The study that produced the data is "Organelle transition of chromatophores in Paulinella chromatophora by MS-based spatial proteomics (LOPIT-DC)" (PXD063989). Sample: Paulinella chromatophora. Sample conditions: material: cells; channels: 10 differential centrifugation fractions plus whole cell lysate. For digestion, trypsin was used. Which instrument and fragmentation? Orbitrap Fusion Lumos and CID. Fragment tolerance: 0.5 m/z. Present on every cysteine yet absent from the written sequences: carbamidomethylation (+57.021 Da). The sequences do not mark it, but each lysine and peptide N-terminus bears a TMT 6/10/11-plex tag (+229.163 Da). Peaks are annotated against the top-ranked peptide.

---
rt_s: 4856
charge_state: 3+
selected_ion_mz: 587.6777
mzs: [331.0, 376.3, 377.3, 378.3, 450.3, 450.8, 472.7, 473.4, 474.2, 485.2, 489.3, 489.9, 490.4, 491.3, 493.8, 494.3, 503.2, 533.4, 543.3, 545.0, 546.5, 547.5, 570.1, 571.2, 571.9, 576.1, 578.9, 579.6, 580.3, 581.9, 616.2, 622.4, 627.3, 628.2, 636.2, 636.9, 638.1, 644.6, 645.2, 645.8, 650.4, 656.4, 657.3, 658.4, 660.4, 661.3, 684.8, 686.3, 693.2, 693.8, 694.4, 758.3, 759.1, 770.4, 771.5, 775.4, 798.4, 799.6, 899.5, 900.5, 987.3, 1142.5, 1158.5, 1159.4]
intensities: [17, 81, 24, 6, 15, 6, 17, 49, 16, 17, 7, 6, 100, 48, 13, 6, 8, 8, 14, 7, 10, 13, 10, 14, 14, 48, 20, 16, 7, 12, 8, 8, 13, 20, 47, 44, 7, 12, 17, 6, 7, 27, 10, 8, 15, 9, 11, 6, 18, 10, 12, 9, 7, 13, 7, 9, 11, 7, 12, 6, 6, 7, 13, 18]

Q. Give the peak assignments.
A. 331.0 y4 2+, 376.3 y1, 377.3 y1 M+1, 450.3 b6 2+, 473.4 y2-NH3, 474.2 y2-NH3 M+1, 490.4 y2, 493.8 b7 2+, 543.3 b3, 581.9 p-H2O 3+, 627.3 b10-H2O 2+, 636.2 b10 2+, 656.4 b4, 657.3 b4 M+1, 660.4 y4, 693.2 b11 2+, 770.4 b5, 771.5 b5 M+1, 775.4 y5, 899.5 b6, 900.5 b6 M+1, 1158.5 b9

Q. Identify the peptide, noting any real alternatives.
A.
1. VTLINESDGLNK	0.99

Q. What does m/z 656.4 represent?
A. The signal at m/z 656.4 is annotated b4: the first 4 residues (VTLI), charge 1+.